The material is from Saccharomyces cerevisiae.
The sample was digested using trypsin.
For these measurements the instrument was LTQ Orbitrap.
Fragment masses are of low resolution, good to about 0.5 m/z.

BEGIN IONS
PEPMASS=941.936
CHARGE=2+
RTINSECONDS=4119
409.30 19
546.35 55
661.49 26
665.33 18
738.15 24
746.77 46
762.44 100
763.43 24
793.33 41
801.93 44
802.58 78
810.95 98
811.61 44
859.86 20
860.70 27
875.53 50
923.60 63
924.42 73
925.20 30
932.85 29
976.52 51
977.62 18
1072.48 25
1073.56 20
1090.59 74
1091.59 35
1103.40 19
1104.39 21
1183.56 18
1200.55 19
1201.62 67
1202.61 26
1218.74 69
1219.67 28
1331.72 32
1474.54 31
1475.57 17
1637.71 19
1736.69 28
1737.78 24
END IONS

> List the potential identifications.
FDEC(+57.02)IQNTITDHYVK
Est. probability: 99%
Lower-ranked matches: nothing close

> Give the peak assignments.
y3 (409.30), y4 (546.35), y5 (661.49), b5 (665.33), y12^2 (746.77), y6 (762.44), y6 13C (763.43), b6 (793.33), y13^2 (810.95), y7 (875.53), precursor-H2O^2 (932.85), y8 (976.52), y8 13C (977.62), y9-H2O (1072.48), y9 (1090.59), y9 13C (1091.59), b9-H2O (1103.40), y10-H2O (1200.55), y10-NH3 (1201.62), y10-NH3 13C (1202.61), y10 (1218.74), y10 13C (1219.67), y11 (1331.72), b12 (1474.54), b12 13C (1475.57), b13 (1637.71), b14 (1736.69), b14 13C (1737.78)

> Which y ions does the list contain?
y3, y4, y5, y6, y7, y8, y9, y10, y11, y12 and y13.

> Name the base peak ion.
m/z 762.44 represents y6, namely the last 6 residues (TDHYVK), charge 1+.